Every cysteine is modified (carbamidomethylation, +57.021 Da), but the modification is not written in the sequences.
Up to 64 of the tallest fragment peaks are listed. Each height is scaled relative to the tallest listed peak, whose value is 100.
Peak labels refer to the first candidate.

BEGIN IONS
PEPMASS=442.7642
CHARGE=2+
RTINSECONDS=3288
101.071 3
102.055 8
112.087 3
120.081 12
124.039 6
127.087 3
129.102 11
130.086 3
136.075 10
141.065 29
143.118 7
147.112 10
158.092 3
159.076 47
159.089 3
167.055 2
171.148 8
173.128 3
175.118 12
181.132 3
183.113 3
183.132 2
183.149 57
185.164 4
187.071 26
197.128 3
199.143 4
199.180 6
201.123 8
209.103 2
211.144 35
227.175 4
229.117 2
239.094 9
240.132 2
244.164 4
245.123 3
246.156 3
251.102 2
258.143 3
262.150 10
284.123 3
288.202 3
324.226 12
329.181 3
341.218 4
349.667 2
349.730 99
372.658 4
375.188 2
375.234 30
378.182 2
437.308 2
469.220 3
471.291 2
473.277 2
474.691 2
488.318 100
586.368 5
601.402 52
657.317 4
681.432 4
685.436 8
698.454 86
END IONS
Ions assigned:
- 175.118: y1+ +R
- 262.150: y2+ +S
- 375.234: y3+ +L
- 488.318: y4+ +L
- 601.402: y5+ +L
- 698.454: y6+ +P
- 349.730: y6++
- 187.071: b2+ +GE
- 284.123: b3+ +P
- 158.092: y1-NH3+
- 245.123: y2-NH3+
- 471.291: y4-NH3+
- 681.432: y6-NH3+
- 341.218: y6-NH3++
- 159.076: a2+
- 173.128: internal LS-CO
- 183.113: internal LS-H2O
- 183.149: internal PL-CO
- 199.180: internal LL-CO
- 201.123: internal LS
- 211.144: internal PL
- 227.175: internal LL
- 324.226: internal PLL
- 437.308: internal PLLL
- 102.055: imm E
- 112.087: imm R-NH3
Interpretation: GEPLLLSR (99%)
Modified residues: none; Molecular formula: C39H69N11O12; Error: +1.3 ppm; Matched intensity: 76%; Bond coverage: 6 of 7; Order not fixed by the main ion series: G1-E2

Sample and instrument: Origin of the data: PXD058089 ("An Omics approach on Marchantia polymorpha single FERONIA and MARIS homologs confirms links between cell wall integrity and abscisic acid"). Sample: Marchantia polymorpha. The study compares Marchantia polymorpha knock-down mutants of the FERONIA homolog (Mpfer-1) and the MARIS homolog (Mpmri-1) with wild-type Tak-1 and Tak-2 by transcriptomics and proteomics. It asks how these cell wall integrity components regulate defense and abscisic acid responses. Sample details: run type: fraction series; material: thallus with rhizoids; pooled conditions: Tak-1, Tak-2, Mpfer-1, Mpmri-1; extract: strong cation exchange fractionation; fraction: SCX fraction 6. Proteolysis was carried out with trypsin. Measured on Q Exactive Plus (HCD).